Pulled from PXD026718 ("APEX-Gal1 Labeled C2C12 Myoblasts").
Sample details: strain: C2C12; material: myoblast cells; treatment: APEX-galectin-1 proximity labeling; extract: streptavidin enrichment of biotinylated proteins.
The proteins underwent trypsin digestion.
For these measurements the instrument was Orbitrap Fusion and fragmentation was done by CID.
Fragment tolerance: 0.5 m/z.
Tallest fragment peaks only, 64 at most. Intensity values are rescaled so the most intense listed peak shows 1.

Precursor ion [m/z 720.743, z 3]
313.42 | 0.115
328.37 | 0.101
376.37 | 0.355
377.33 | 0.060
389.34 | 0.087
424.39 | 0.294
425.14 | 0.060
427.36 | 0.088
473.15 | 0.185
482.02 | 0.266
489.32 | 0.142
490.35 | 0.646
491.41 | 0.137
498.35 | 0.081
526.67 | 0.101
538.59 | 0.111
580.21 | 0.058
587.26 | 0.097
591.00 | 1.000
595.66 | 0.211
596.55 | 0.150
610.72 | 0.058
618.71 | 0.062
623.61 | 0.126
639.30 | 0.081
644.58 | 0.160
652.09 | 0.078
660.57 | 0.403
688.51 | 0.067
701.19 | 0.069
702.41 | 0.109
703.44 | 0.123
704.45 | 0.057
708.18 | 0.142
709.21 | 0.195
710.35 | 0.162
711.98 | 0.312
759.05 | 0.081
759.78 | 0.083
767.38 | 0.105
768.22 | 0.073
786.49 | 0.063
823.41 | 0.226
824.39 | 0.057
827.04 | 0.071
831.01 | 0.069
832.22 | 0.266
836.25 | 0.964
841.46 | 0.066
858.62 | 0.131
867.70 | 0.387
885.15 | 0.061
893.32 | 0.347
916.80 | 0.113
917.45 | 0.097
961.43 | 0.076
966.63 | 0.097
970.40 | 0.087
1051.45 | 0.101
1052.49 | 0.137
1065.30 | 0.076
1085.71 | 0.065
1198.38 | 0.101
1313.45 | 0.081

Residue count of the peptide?
15 residues.

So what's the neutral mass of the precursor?
Computed: 2159.207 Da. Method: (m/z − 1.00728) × 3.

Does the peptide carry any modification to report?
Yes - a TMT 6/10/11-plex tag on K13 and a TMT 6/10/11-plex tag on K15.

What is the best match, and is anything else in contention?
DIVVAETLEDLDK[TMT6plex]NK[TMT6plex] [99%]

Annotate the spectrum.
b3 328.37
y1 376.37
y1 isotope 377.33
y3^2 424.39
b4 427.36
y4^2 482.02
y2 490.35
y2 isotope 491.41
b5 498.35
y5^2 538.59
b11-H2O^2 591.00
y7^2 660.57
y9^2 767.38
b13-H2O^2 827.04
y10^2 832.22
b13^2 836.25
b8 841.46
y11-H2O^2 858.62
y11^2 867.70
b14^2 893.32
y12^2 917.45
y13^2 966.63
b9 970.40
b10 1085.71
b12 1313.45

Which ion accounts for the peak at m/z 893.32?
The ion observed at m/z 893.32 is b14^2. It represents the first 14 residues (DIVVAETLEDLDKN), charge 2+.